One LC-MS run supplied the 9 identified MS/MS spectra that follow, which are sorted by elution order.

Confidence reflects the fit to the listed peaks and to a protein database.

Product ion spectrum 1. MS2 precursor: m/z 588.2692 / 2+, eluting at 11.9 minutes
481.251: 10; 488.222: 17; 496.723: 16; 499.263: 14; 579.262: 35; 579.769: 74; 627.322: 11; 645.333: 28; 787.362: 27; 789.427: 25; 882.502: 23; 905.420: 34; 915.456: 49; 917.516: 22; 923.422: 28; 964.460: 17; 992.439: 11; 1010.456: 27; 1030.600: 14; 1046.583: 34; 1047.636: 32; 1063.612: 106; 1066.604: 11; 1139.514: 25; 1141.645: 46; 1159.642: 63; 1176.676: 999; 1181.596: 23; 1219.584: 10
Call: EMKKQYDSF, almost certain, 99%
Precursor mass error: -7.7 ppm; Matched intensity: 19%; Neutral mass: 1174.524 Da; Order not shown by the fragments: E1-M2, K4-Q5, Y6-D7
Peaks accounted for:
481.251: 10 [n/a]; 488.222: 17 [n/a]; 496.723: 16 [b8-H2O++]; 499.263: 14 [b4-H2O]; 579.262: 35 [p-H2O++]; 579.769: 74 [p-NH3++]; 627.322: 11 [b5-H2O]; 645.333: 28 [b5]; 787.362: 27 [y6]; 789.427: 25 [n/a]; 882.502: 23 [n/a]; 905.420: 34 [b7-H2O]; 915.456: 49 [y7]; 917.516: 22 [n/a]; 923.422: 28 [b7]; 964.460: 17 [n/a]; 992.439: 11 [b8-H2O]; 1010.456: 27 [b8]; 1030.600: 14 [n/a]; 1046.583: 34 [n/a]; 1047.636: 32 [n/a]; 1063.612: 106 [n/a]; 1066.604: 11 [n/a]; 1139.514: 25 [n/a]; 1141.645: 46 [n/a]; 1159.642: 63 [n/a]; 1176.676: 999 [n/a]; 1181.596: 23 [n/a]; 1219.584: 10 [n/a]

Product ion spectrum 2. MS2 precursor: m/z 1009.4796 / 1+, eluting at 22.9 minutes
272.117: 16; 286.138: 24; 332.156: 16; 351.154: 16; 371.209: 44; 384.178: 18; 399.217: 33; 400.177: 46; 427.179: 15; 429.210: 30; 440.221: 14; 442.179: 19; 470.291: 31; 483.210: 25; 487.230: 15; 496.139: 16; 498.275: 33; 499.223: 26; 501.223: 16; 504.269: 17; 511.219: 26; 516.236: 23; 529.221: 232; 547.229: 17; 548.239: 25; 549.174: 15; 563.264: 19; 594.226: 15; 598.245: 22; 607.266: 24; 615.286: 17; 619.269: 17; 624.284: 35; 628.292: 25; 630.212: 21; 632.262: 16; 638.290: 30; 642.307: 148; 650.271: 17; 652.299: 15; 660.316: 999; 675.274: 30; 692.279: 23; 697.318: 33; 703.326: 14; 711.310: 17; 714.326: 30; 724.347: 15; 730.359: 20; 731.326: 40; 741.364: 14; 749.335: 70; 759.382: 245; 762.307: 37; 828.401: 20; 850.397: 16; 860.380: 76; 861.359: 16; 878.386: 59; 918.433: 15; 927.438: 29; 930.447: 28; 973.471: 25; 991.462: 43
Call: YSVPSSQEL, almost certain, 99%
Precursor mass error: -4.0 ppm; Matched intensity: 67%; Neutral mass: 1008.472 Da; Order not shown by the fragments: Y1-S2, S5-Q7
Peaks accounted for:
272.117: 16 [n/a]; 286.138: 24 [n/a]; 332.156: 16 [n/a]; 351.154: 16 [n/a]; 371.209: 44 [n/a]; 384.178: 18 [n/a]; 399.217: 33 [n/a]; 400.177: 46 [PSSQ internal]; 427.179: 15 [n/a]; 429.210: 30 [b4-H2O]; 440.221: 14 [n/a]; 442.179: 19 [n/a]; 470.291: 31 [n/a]; 483.210: 25 [n/a]; 487.230: 15 [n/a]; 496.139: 16 [n/a]; 498.275: 33 [n/a]; 499.223: 26 [n/a]; 501.223: 16 [n/a]; 504.269: 17 [n/a]; 511.219: 26 [n/a]; 516.236: 23 [b5-H2O]; 529.221: 232 [PSSQE internal]; 547.229: 17 [n/a]; 548.239: 25 [n/a]; 549.174: 15 [n/a]; 563.264: 19 [y5]; 594.226: 15 [n/a]; 598.245: 22 [n/a]; 607.266: 24 [n/a]; 615.286: 17 [n/a]; 619.269: 17 [n/a]; 624.284: 35 [n/a]; 628.292: 25 [n/a]; 630.212: 21 [n/a]; 632.262: 16 [n/a]; 638.290: 30 [n/a]; 642.307: 148 [y6-H2O]; 650.271: 17 [n/a]; 652.299: 15 [n/a]; 660.316: 999 [y6]; 675.274: 30 [n/a]; 692.279: 23 [n/a]; 697.318: 33 [n/a]; 703.326: 14 [n/a]; 711.310: 17 [n/a]; 714.326: 30 [n/a]; 724.347: 15 [n/a]; 730.359: 20 [n/a]; 731.326: 40 [b7-H2O]; 741.364: 14 [y7-H2O]; 749.335: 70 [b7]; 759.382: 245 [y7]; 762.307: 37 [n/a]; 828.401: 20 [y8-H2O]; 850.397: 16 [a8]; 860.380: 76 [b8-H2O]; 861.359: 16 [b8-NH3]; 878.386: 59 [b8]; 918.433: 15 [n/a]; 927.438: 29 [n/a]; 930.447: 28 [n/a]; 973.471: 25 [n/a]; 991.462: 43 [p-H2O]

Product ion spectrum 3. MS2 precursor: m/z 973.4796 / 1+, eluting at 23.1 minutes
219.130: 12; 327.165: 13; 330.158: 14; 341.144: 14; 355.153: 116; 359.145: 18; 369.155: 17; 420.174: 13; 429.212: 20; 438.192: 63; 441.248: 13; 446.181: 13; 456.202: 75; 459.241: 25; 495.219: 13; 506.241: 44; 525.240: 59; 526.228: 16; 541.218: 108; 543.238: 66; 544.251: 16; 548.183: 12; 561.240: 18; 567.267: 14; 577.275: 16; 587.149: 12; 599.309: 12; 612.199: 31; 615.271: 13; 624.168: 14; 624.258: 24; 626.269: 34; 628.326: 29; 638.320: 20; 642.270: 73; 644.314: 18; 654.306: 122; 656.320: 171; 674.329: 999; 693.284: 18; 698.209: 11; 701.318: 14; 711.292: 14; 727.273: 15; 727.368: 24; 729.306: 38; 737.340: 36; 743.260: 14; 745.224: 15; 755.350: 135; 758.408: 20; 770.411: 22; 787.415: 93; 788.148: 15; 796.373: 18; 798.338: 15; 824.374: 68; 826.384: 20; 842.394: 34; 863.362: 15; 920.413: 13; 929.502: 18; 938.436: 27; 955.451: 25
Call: GEIPAGETSL, almost certain, 99%
Precursor mass error: -4.2 ppm; Matched intensity: 65%; Neutral mass: 972.472 Da; Order not shown by the fragments: G1-E2, G6-E7
Peaks accounted for:
219.130: 12 [y2]; 327.165: 13 [n/a]; 330.158: 14 [n/a]; 341.144: 14 [n/a]; 355.153: 116 [PAGE internal]; 359.145: 18 [n/a]; 369.155: 17 [n/a]; 420.174: 13 [n/a]; 429.212: 20 [n/a]; 438.192: 63 [n/a]; 441.248: 13 [n/a]; 446.181: 13 [n/a]; 456.202: 75 [PAGET internal]; 459.241: 25 [n/a]; 495.219: 13 [n/a]; 506.241: 44 [y5]; 525.240: 59 [n/a]; 526.228: 16 [n/a]; 541.218: 108 [n/a]; 543.238: 66 [PAGETS internal]; 544.251: 16 [PAGETS internal M+1]; 548.183: 12 [n/a]; 561.240: 18 [n/a]; 567.267: 14 [n/a]; 577.275: 16 [y6]; 587.149: 12 [n/a]; 599.309: 12 [n/a]; 612.199: 31 [n/a]; 615.271: 13 [n/a]; 624.168: 14 [n/a]; 624.258: 24 [n/a]; 626.269: 34 [n/a]; 628.326: 29 [n/a]; 638.320: 20 [n/a]; 642.270: 73 [n/a]; 644.314: 18 [n/a]; 654.306: 122 [b7]; 656.320: 171 [y7-H2O]; 674.329: 999 [y7]; 693.284: 18 [n/a]; 698.209: 11 [n/a]; 701.318: 14 [n/a]; 711.292: 14 [n/a]; 727.273: 15 [n/a]; 727.368: 24 [n/a]; 729.306: 38 [n/a]; 737.340: 36 [b8-H2O]; 743.260: 14 [n/a]; 745.224: 15 [n/a]; 755.350: 135 [b8]; 758.408: 20 [n/a]; 770.411: 22 [n/a]; 787.415: 93 [y8]; 788.148: 15 [n/a]; 796.373: 18 [n/a]; 798.338: 15 [n/a]; 824.374: 68 [b9-H2O]; 826.384: 20 [n/a]; 842.394: 34 [b9]; 863.362: 15 [n/a]; 920.413: 13 [n/a]; 929.502: 18 [n/a]; 938.436: 27 [n/a]; 955.451: 25 [p-H2O]

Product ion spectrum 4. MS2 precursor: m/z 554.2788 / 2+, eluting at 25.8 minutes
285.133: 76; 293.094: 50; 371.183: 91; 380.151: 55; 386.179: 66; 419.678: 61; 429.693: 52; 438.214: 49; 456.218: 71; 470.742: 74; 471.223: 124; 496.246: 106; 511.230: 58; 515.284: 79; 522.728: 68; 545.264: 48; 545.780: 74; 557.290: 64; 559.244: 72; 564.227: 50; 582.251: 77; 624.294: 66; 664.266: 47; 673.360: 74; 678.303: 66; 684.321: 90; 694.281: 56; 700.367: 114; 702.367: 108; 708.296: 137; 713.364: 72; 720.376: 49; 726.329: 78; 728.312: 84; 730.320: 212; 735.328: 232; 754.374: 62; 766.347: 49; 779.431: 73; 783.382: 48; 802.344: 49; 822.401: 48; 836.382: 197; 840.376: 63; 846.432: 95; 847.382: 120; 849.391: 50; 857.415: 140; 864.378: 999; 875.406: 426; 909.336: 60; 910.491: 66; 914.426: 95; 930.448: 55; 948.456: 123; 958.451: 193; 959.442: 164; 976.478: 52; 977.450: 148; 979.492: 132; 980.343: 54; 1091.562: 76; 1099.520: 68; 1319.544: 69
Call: QEIIYEEAL, highly likely, 85%
Precursor mass error: -5.9 ppm; Matched intensity: 14%; Neutral mass: 1106.543 Da; Order not shown by the fragments: E2-I3, Y5-A8
Peaks accounted for:
285.133: 76 [n/a]; 293.094: 50 [n/a]; 371.183: 91 [b3]; 380.151: 55 [n/a]; 386.179: 66 [n/a]; 419.678: 61 [n/a]; 429.693: 52 [n/a]; 438.214: 49 [n/a]; 456.218: 71 [n/a]; 470.742: 74 [n/a]; 471.223: 124 [n/a]; 496.246: 106 [n/a]; 511.230: 58 [n/a]; 515.284: 79 [n/a]; 522.728: 68 [n/a]; 545.264: 48 [p-H2O++]; 545.780: 74 [p-NH3++]; 557.290: 64 [n/a]; 559.244: 72 [n/a]; 564.227: 50 [n/a]; 582.251: 77 [n/a]; 624.294: 66 [y5]; 664.266: 47 [n/a]; 673.360: 74 [n/a]; 678.303: 66 [n/a]; 684.321: 90 [n/a]; 694.281: 56 [n/a]; 700.367: 114 [n/a]; 702.367: 108 [n/a]; 708.296: 137 [n/a]; 713.364: 72 [n/a]; 720.376: 49 [n/a]; 726.329: 78 [n/a]; 728.312: 84 [n/a]; 730.320: 212 [n/a]; 735.328: 232 [n/a]; 754.374: 62 [n/a]; 766.347: 49 [n/a]; 779.431: 73 [n/a]; 783.382: 48 [n/a]; 802.344: 49 [n/a]; 822.401: 48 [n/a]; 836.382: 197 [n/a]; 840.376: 63 [n/a]; 846.432: 95 [n/a]; 847.382: 120 [n/a]; 849.391: 50 [n/a]; 857.415: 140 [n/a]; 864.378: 999 [n/a]; 875.406: 426 [n/a]; 909.336: 60 [n/a]; 910.491: 66 [n/a]; 914.426: 95 [n/a]; 930.448: 55 [n/a]; 948.456: 123 [a8]; 958.451: 193 [b8-H2O]; 959.442: 164 [b8-NH3]; 976.478: 52 [b8]; 977.450: 148 [n/a]; 979.492: 132 [y8]; 980.343: 54 [n/a]; 1091.562: 76 [n/a]; 1099.520: 68 [n/a]; 1319.544: 69 [n/a]

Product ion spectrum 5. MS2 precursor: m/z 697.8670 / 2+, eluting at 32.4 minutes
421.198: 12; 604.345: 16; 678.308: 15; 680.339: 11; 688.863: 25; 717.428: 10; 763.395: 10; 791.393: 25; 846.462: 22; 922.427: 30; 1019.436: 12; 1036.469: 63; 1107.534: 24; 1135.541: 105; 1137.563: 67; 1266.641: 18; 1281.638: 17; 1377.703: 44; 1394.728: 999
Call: KEYQELMNVKL, almost certain, 99%
Precursor mass error: -5.8 ppm; Matched intensity: 95%; Neutral mass: 1393.719 Da; Order not shown by the fragments: K10-L11
Peaks accounted for:
421.198: 12 [b3]; 604.345: 16 [y5]; 678.308: 15 [b5]; 680.339: 11 [n/a]; 688.863: 25 [p-H2O++]; 717.428: 10 [y6]; 763.395: 10 [a6]; 791.393: 25 [b6]; 846.462: 22 [y7]; 922.427: 30 [b7]; 1019.436: 12 [b8-NH3]; 1036.469: 63 [b8]; 1107.534: 24 [a9]; 1135.541: 105 [b9]; 1137.563: 67 [y9]; 1266.641: 18 [y10]; 1281.638: 17 [n/a]; 1377.703: 44 [n/a]; 1394.728: 999 [p]

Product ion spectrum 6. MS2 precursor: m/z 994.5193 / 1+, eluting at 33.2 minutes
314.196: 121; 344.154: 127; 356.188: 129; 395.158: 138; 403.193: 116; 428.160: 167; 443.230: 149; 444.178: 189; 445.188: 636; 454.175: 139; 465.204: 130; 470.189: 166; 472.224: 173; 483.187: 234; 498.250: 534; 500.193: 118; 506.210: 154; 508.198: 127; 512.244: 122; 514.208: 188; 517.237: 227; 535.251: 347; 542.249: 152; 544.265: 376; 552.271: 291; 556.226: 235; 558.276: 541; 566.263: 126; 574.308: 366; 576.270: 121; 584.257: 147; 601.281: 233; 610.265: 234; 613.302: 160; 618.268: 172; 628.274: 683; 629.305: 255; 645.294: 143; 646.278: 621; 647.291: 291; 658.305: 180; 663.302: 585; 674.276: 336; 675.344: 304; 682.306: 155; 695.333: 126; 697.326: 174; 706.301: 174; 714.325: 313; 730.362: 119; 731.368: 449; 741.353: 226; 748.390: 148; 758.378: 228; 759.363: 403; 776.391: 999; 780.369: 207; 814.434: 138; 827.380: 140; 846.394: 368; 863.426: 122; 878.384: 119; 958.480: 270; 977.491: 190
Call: FATTNQISL, almost certain, 98%
Precursor mass error: -1.1 ppm; Matched intensity: 37%; Neutral mass: 993.512 Da; Order not shown by the fragments: F1-T3
Peaks accounted for:
314.196: 121 [n/a]; 344.154: 127 [TNQ internal]; 356.188: 129 [NQI internal]; 395.158: 138 [n/a]; 403.193: 116 [b4-H2O]; 428.160: 167 [n/a]; 443.230: 149 [y4-NH3]; 444.178: 189 [n/a]; 445.188: 636 [n/a]; 454.175: 139 [n/a]; 465.204: 130 [n/a]; 470.189: 166 [n/a]; 472.224: 173 [n/a]; 483.187: 234 [n/a]; 498.250: 534 [n/a]; 500.193: 118 [n/a]; 506.210: 154 [n/a]; 508.198: 127 [n/a]; 512.244: 122 [n/a]; 514.208: 188 [n/a]; 517.237: 227 [b5-H2O]; 535.251: 347 [b5]; 542.249: 152 [n/a]; 544.265: 376 [n/a]; 552.271: 291 [n/a]; 556.226: 235 [n/a]; 558.276: 541 [n/a]; 566.263: 126 [n/a]; 574.308: 366 [y5]; 576.270: 121 [n/a]; 584.257: 147 [n/a]; 601.281: 233 [n/a]; 610.265: 234 [n/a]; 613.302: 160 [n/a]; 618.268: 172 [n/a]; 628.274: 683 [n/a]; 629.305: 255 [n/a]; 645.294: 143 [b6-H2O]; 646.278: 621 [b6-NH3]; 647.291: 291 [b6-NH3 M+1]; 658.305: 180 [n/a]; 663.302: 585 [b6]; 674.276: 336 [n/a]; 675.344: 304 [y6]; 682.306: 155 [n/a]; 695.333: 126 [n/a]; 697.326: 174 [n/a]; 706.301: 174 [n/a]; 714.325: 313 [n/a]; 730.362: 119 [n/a]; 731.368: 449 [n/a]; 741.353: 226 [n/a]; 748.390: 148 [a7]; 758.378: 228 [b7-H2O]; 759.363: 403 [b7-NH3]; 776.391: 999 [b7]; 780.369: 207 [n/a]; 814.434: 138 [n/a]; 827.380: 140 [n/a]; 846.394: 368 [b8-NH3]; 863.426: 122 [b8]; 878.384: 119 [n/a]; 958.480: 270 [n/a]; 977.491: 190 [p-NH3]

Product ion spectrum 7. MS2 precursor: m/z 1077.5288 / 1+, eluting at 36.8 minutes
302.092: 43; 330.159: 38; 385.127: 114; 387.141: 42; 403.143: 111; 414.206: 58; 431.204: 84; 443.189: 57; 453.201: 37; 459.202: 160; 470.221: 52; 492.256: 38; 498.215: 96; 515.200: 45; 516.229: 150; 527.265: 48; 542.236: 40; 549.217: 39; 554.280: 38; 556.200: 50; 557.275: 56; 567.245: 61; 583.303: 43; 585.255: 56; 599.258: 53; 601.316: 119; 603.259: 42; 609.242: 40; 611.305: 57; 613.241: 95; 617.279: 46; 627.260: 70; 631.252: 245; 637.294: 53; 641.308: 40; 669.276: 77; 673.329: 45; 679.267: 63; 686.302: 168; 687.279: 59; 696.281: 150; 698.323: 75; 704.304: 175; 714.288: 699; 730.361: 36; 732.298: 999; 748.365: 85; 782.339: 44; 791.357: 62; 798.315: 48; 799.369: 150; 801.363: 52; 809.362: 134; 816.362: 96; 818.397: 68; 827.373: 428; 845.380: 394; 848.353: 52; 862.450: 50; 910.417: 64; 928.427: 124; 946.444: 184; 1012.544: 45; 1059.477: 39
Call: SELEGDTITL, almost certain, 99%
Precursor mass error: -2.1 ppm; Matched intensity: 61%; Neutral mass: 1076.522 Da; Order not shown by the fragments: S1-L3
Peaks accounted for:
302.092: 43 [EGD internal]; 330.159: 38 [b3]; 385.127: 114 [n/a]; 387.141: 42 [n/a]; 403.143: 111 [EGDT internal]; 414.206: 58 [n/a]; 431.204: 84 [a4]; 443.189: 57 [n/a]; 453.201: 37 [n/a]; 459.202: 160 [b4]; 470.221: 52 [n/a]; 492.256: 38 [n/a]; 498.215: 96 [b5-H2O]; 515.200: 45 [n/a]; 516.229: 150 [b5]; 527.265: 48 [n/a]; 542.236: 40 [n/a]; 549.217: 39 [n/a]; 554.280: 38 [n/a]; 556.200: 50 [n/a]; 557.275: 56 [n/a]; 567.245: 61 [n/a]; 583.303: 43 [n/a]; 585.255: 56 [n/a]; 599.258: 53 [n/a]; 601.316: 119 [y6-H2O]; 603.259: 42 [a6]; 609.242: 40 [n/a]; 611.305: 57 [n/a]; 613.241: 95 [b6-H2O]; 617.279: 46 [n/a]; 627.260: 70 [n/a]; 631.252: 245 [b6]; 637.294: 53 [n/a]; 641.308: 40 [n/a]; 669.276: 77 [n/a]; 673.329: 45 [n/a]; 679.267: 63 [n/a]; 686.302: 168 [n/a]; 687.279: 59 [n/a]; 696.281: 150 [n/a]; 698.323: 75 [n/a]; 704.304: 175 [a7]; 714.288: 699 [b7-H2O]; 730.361: 36 [y7-H2O]; 732.298: 999 [b7]; 748.365: 85 [y7]; 782.339: 44 [n/a]; 791.357: 62 [n/a]; 798.315: 48 [n/a]; 799.369: 150 [n/a]; 801.363: 52 [n/a]; 809.362: 134 [n/a]; 816.362: 96 [n/a]; 818.397: 68 [n/a]; 827.373: 428 [b8-H2O]; 845.380: 394 [b8]; 848.353: 52 [n/a]; 862.450: 50 [n/a]; 910.417: 64 [n/a]; 928.427: 124 [b9-H2O]; 946.444: 184 [b9]; 1012.544: 45 [n/a]; 1059.477: 39 [n/a]

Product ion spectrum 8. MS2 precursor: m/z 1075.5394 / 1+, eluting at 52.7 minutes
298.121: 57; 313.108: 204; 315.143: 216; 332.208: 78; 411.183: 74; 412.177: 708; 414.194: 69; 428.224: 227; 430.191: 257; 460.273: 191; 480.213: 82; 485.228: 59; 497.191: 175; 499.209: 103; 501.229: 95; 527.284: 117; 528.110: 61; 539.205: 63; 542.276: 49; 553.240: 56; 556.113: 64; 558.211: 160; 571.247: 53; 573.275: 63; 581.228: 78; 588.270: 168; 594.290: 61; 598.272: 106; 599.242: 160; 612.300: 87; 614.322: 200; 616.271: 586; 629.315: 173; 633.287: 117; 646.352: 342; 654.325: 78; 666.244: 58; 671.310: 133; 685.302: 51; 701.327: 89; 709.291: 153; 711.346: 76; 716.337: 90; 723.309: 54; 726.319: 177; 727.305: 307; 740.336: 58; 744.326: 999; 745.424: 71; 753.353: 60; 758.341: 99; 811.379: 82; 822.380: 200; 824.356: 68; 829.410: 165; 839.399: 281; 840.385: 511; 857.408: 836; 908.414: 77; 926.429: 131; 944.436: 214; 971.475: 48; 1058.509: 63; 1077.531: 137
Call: NESVWQISL, almost certain, 99%
Precursor mass error: -2.3 ppm; Matched intensity: 62%; Neutral mass: 1074.532 Da; Order not shown by the fragments: N1-S3
Peaks accounted for:
298.121: 57 [n/a]; 313.108: 204 [n/a]; 315.143: 216 [WQ internal]; 332.208: 78 [n/a]; 411.183: 74 [n/a]; 412.177: 708 [b4-H2O]; 414.194: 69 [n/a]; 428.224: 227 [WQI internal]; 430.191: 257 [b4]; 460.273: 191 [y4]; 480.213: 82 [n/a]; 485.228: 59 [n/a]; 497.191: 175 [n/a]; 499.209: 103 [n/a]; 501.229: 95 [n/a]; 527.284: 117 [n/a]; 528.110: 61 [n/a]; 539.205: 63 [n/a]; 542.276: 49 [n/a]; 553.240: 56 [n/a]; 556.113: 64 [n/a]; 558.211: 160 [n/a]; 571.247: 53 [n/a]; 573.275: 63 [n/a]; 581.228: 78 [n/a]; 588.270: 168 [a5]; 594.290: 61 [n/a]; 598.272: 106 [n/a]; 599.242: 160 [b5-NH3]; 612.300: 87 [n/a]; 614.322: 200 [n/a]; 616.271: 586 [b5]; 629.315: 173 [n/a]; 633.287: 117 [n/a]; 646.352: 342 [y5]; 654.325: 78 [n/a]; 666.244: 58 [n/a]; 671.310: 133 [n/a]; 685.302: 51 [n/a]; 701.327: 89 [n/a]; 709.291: 153 [n/a]; 711.346: 76 [n/a]; 716.337: 90 [a6]; 723.309: 54 [n/a]; 726.319: 177 [b6-H2O]; 727.305: 307 [b6-NH3]; 740.336: 58 [n/a]; 744.326: 999 [b6]; 745.424: 71 [y6]; 753.353: 60 [n/a]; 758.341: 99 [n/a]; 811.379: 82 [n/a]; 822.380: 200 [n/a]; 824.356: 68 [n/a]; 829.410: 165 [a7]; 839.399: 281 [b7-H2O]; 840.385: 511 [b7-NH3]; 857.408: 836 [b7]; 908.414: 77 [n/a]; 926.429: 131 [b8-H2O]; 944.436: 214 [b8]; 971.475: 48 [n/a]; 1058.509: 63 [p-NH3]; 1077.531: 137 [n/a]

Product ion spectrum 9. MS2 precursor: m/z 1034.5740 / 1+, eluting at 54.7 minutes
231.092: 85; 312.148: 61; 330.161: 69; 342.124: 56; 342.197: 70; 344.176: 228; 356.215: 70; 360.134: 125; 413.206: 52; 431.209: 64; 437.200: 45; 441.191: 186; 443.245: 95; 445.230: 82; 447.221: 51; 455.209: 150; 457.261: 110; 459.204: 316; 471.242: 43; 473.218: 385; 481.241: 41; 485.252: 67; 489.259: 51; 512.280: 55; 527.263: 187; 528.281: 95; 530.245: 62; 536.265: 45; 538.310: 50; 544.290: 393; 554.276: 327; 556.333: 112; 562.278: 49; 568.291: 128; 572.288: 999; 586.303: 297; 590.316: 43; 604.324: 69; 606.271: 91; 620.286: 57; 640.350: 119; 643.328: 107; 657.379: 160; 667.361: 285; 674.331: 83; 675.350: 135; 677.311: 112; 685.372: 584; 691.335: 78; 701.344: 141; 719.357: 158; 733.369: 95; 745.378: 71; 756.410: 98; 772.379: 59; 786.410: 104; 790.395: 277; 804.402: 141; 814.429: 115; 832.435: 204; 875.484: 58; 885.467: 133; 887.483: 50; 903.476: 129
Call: VETELIFAL, almost certain, 99%
Precursor mass error: -2.7 ppm; Matched intensity: 55%; Neutral mass: 1033.567 Da; Order not shown by the fragments: V1-T3
Peaks accounted for:
231.092: 85 [n/a]; 312.148: 61 [n/a]; 330.161: 69 [b3]; 342.124: 56 [ETE-H2O internal]; 342.197: 70 [n/a]; 344.176: 228 [TEL internal]; 356.215: 70 [ELI internal]; 360.134: 125 [ETE internal]; 413.206: 52 [n/a]; 431.209: 64 [a4]; 437.200: 45 [n/a]; 441.191: 186 [b4-H2O]; 443.245: 95 [n/a]; 445.230: 82 [n/a]; 447.221: 51 [n/a]; 455.209: 150 [n/a]; 457.261: 110 [TELI internal]; 459.204: 316 [b4]; 471.242: 43 [n/a]; 473.218: 385 [ETEL internal]; 481.241: 41 [n/a]; 485.252: 67 [n/a]; 489.259: 51 [n/a]; 512.280: 55 [n/a]; 527.263: 187 [n/a]; 528.281: 95 [n/a]; 530.245: 62 [n/a]; 536.265: 45 [n/a]; 538.310: 50 [n/a]; 544.290: 393 [a5]; 554.276: 327 [b5-H2O]; 556.333: 112 [n/a]; 562.278: 49 [n/a]; 568.291: 128 [n/a]; 572.288: 999 [b5]; 586.303: 297 [n/a]; 590.316: 43 [n/a]; 604.324: 69 [n/a]; 606.271: 91 [n/a]; 620.286: 57 [n/a]; 640.350: 119 [n/a]; 643.328: 107 [n/a]; 657.379: 160 [a6]; 667.361: 285 [b6-H2O]; 674.331: 83 [n/a]; 675.350: 135 [n/a]; 677.311: 112 [n/a]; 685.372: 584 [b6]; 691.335: 78 [n/a]; 701.344: 141 [n/a]; 719.357: 158 [n/a]; 733.369: 95 [n/a]; 745.378: 71 [n/a]; 756.410: 98 [n/a]; 772.379: 59 [n/a]; 786.410: 104 [n/a]; 790.395: 277 [n/a]; 804.402: 141 [n/a]; 814.429: 115 [b7-H2O]; 832.435: 204 [b7]; 875.484: 58 [a8]; 885.467: 133 [b8-H2O]; 887.483: 50 [n/a]; 903.476: 129 [b8]

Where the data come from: The sample is from Homo sapiens. Sample details: material: pleural effusion cells; clinical group: epithelioid malignant pleural mesothelioma; extract: HLA class I peptides (W6/32 immunoprecipitation). These peptides were analyzed without prior protease digestion. Mass spectrometer: Bruker Daltonics timsTOF series.